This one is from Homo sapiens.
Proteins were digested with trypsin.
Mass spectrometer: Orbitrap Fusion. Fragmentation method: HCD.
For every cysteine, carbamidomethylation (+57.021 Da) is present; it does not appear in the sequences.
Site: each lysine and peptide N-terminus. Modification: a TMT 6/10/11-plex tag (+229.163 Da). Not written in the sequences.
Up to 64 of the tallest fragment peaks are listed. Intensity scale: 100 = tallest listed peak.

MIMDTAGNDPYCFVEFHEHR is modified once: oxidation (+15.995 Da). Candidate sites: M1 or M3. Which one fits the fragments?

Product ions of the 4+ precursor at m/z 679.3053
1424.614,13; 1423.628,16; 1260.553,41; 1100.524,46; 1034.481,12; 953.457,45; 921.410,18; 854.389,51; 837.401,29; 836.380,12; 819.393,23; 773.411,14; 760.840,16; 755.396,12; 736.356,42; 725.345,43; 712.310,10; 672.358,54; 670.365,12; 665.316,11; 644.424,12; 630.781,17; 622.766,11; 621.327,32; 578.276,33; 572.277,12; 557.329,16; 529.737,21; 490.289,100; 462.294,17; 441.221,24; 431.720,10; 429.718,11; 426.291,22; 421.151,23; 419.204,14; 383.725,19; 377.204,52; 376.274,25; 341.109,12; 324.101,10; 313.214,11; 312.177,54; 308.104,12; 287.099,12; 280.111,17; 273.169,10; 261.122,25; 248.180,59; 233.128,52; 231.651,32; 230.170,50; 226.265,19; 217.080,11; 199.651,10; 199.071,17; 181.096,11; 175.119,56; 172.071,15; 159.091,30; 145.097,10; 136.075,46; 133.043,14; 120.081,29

Result: site M1, M(ox)IMDTAGNDPYCFVEFHEHR. Take b1 at 377.204 and b2 at 490.289: this evidence fits M1 and not M3.

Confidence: secure
Explained peaks: 175.119 -> y1 | 312.177 -> y2 | 441.221 -> y3 | 578.276 -> y4 | 725.345 -> y5 | 854.389 -> y6 | 953.457 -> y7 | 1100.524 -> y8 | 1260.553 -> y9 | 630.781 -> y9^2+ | 1423.628 -> y10 | 712.310 -> y10^2+ | 760.840 -> y11^2+ | 377.204 -> b1 | 490.289 -> b2 | 621.327 -> b3 | 736.356 -> b4 | 837.401 -> b5 | 836.380 -> y6-18 | 426.291 -> b2-64 | 557.329 -> b3-64 | 672.358 -> b4-64 | 819.393 -> b5-18 | 462.294 -> a2 | 172.071 -> int GN | 199.071 -> int DT-18 | 217.080 -> int DT | 233.128 -> int PY-28 | 261.122 -> int PY | 280.111 -> int CF-28 | 287.099 -> int GND | 308.104 -> int CF | 324.101 -> int YC | 421.151 -> int PYC | 120.081 -> imm. F | 133.043 -> imm. C(cam) | 136.075 -> imm. Y | 230.170 -> intact tag